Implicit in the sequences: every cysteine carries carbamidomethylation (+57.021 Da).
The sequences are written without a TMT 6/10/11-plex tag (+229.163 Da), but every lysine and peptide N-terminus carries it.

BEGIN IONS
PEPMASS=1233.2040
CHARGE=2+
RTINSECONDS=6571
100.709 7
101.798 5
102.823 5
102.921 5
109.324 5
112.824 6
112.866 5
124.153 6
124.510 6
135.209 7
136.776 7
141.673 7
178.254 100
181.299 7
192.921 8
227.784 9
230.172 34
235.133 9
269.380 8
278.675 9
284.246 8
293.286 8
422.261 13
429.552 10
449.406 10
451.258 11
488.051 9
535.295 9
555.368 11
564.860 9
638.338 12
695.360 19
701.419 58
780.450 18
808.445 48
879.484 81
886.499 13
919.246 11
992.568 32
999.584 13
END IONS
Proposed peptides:
1. GYTSGLAIPTYIINAPGGGGK [0.90]
Explained intensity: 52%
Cleavages seen: 8 of 20
Protein's organism: Desulfitobacterium hafniense
Measured neutral mass: 2464.393 Da
Peak labels: intact tag at 230.172; a2 at 422.261; b4 at 638.338; b5 at 695.360; y6 at 701.419; a6 at 780.450; b6 at 808.445; b7 at 879.484; y8 at 886.499; b8 at 992.568; y9 at 999.584

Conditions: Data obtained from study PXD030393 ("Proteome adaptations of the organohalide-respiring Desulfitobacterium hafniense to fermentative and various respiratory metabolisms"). The sample was taken from Desulfitobacterium hafniense DCB-2. Experimental condition: strain: DCB-2; material: cells; extract: OFF-Gel peptide fraction; fraction: 12. Digestion: trypsin. Which instrument and fragmentation? Orbitrap Fusion Lumos and HCD.